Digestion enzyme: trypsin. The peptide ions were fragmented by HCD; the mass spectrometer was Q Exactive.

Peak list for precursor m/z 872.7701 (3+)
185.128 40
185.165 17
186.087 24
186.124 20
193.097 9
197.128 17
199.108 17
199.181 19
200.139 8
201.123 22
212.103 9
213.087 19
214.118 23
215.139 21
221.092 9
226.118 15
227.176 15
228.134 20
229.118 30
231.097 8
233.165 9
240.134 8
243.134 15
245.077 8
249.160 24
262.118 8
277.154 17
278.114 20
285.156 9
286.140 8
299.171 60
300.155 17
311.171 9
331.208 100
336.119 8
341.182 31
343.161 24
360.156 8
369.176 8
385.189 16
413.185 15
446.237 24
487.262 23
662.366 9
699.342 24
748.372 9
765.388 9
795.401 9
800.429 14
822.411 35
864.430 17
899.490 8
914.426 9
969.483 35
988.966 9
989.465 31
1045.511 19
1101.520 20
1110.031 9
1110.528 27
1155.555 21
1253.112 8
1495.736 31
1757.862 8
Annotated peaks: b_2 185.128 | FGG internal 262.118 | GGY internal 278.114 | ANV internal 285.156 | b_3 299.171 | ELG internal 300.155 | y_3 331.208 | PDK internal 341.182 | NVE internal 343.161 | FPD internal 360.156 | y_4 446.237 | y_13 2+ 748.372 | y_7 765.388 | y_8 822.411 | y_9 969.483 | y_17 2+ 988.966 | y_18 2+ 1045.511 | y_19-NH3 2+ 1101.520 | y_19 2+ 1110.031 | y_10 1155.555 | y_13 1495.736
Assignment: IANVELGYNFPDKWFGGYVN[Deamidated]GVR
Match probability: 0.99
Calculated monoisotopic mass: 2615.2809 Da; Precursor mass error: +2.9 ppm; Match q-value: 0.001; Precursor neutral mass: 2615.288 Da; Residues the ladder does not order: I1-A2, G7-F10, P11-K13, G17-V19, G21-R23